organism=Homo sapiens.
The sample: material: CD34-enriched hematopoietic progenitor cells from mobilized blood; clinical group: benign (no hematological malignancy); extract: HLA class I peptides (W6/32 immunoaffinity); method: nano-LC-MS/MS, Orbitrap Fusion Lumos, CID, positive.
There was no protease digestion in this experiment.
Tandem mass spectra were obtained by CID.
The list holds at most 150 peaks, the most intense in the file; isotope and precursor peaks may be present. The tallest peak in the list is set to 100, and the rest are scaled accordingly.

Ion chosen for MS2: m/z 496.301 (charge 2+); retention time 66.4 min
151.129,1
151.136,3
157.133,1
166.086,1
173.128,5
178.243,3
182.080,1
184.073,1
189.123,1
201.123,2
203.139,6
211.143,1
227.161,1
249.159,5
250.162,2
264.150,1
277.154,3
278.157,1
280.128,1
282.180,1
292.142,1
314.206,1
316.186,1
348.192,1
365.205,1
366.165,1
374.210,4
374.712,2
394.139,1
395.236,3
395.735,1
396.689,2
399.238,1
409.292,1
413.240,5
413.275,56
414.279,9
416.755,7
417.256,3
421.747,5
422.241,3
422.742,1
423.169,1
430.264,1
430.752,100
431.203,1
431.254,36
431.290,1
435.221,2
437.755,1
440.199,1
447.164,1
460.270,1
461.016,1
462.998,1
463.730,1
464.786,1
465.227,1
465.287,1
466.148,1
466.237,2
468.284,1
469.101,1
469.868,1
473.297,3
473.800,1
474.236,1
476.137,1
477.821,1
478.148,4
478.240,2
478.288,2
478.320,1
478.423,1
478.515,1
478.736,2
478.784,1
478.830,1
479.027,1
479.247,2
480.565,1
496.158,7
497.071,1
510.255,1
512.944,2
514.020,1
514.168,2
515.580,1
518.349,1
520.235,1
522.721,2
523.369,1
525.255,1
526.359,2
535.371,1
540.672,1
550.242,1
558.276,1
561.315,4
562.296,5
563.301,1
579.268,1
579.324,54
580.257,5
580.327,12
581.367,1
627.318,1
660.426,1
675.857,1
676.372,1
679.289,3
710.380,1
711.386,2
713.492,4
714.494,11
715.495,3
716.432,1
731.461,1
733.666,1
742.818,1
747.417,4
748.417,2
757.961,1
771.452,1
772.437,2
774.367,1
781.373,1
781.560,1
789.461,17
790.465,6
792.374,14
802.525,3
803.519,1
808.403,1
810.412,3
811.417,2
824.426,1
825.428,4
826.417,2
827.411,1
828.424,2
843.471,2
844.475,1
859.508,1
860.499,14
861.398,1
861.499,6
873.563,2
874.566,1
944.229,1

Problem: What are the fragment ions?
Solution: 203.139 is y2 | 413.275 is y4 | 526.359 is y5 | 466.237 is b4 | 579.324 is b5 | 676.372 is b6 | 789.461 is b7 | 395.236 is b7^2 | 860.499 is b8 | 430.752 is b8^2 | 561.315 is b5-H2O | 562.296 is b5-NH3 | 771.452 is b7-H2O | 772.437 is b7-NH3 | 843.471 is b8-NH3 | 421.747 is b8-H2O^2 | 422.241 is b8-NH3^2 | 173.128 is internal-SI-CO | 201.123 is internal-SI | 211.143 is internal-IP | 282.180 is internal-PLA | 314.206 is internal-SII | 395.735 is b7^2 isotope | 414.279 is y4 isotope | 422.742 is b8-NH3^2 isotope | 431.254 is b8^2 isotope | 563.301 is b5-NH3 isotope | 580.327 is b5 isotope | 790.465 is b7 isotope | 844.475 is b8-NH3 isotope | 861.499 is b8 isotope

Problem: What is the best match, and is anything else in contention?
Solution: QHSIIPLAL (99%)

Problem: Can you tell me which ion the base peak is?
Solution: At m/z 430.752 the ion is b8^2, which denotes the first 8 residues (QHSIIPLA), charge 2+.

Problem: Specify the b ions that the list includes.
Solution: b4, b5, b6, b7 and b8.

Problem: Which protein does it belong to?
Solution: Tensin-1 (TNS1, Q9HBL0), residues 1660 to 1668.

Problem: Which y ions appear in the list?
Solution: y2, y4 and y5.